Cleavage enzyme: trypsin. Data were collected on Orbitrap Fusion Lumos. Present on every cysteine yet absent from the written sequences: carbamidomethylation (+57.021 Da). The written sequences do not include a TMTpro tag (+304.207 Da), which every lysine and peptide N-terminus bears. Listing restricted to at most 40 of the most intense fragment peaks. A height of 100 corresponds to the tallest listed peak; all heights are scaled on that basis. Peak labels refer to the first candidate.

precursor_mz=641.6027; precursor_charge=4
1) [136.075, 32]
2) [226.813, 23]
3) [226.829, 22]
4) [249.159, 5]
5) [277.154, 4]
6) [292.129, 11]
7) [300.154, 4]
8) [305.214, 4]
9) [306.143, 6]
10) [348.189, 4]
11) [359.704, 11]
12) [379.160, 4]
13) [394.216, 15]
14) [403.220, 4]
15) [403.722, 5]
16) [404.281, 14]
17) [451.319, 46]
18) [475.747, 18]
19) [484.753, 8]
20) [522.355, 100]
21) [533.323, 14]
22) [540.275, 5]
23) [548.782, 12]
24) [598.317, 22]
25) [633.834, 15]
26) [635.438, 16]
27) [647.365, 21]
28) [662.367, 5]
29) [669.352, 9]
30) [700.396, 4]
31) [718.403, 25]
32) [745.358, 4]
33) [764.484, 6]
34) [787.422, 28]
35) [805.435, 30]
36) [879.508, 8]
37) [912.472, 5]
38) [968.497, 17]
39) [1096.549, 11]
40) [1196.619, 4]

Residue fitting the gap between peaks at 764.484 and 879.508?
The spacing of 115.024 matches aspartate (D), whose residue mass is 115.027.

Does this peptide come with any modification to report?
Yes, the peptide is modified: deamidation on Q2.

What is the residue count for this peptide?
The peptide has 18 residues.

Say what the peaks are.
522.355 (y(2)), 451.319 (y(1)), 136.075 (immonium Y), 805.435 (b(5)), 787.422 (b(5)-H2O), 718.403 (b(4)), 647.365 (b(3)), 968.497 (b(6)), 635.438 (y(3)), 404.281 (b(1)), 533.323 (b(2)), 292.129 (int(YQ)), 1096.549 (b(7)), 879.508 (y(5)), 764.484 (y(4)), 306.143 (int(AAY)), 249.159 (int(YL-CO)), 277.154 (int(YL)), 300.154 (int(LAD)), 700.396 (b(4)-H2O), 379.160 (int(SYQ)), 305.214 (tag ion), 348.189 (int(AYL))

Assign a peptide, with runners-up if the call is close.
VQ(+0.98)NASYQVAAYLADEIAK - 0.95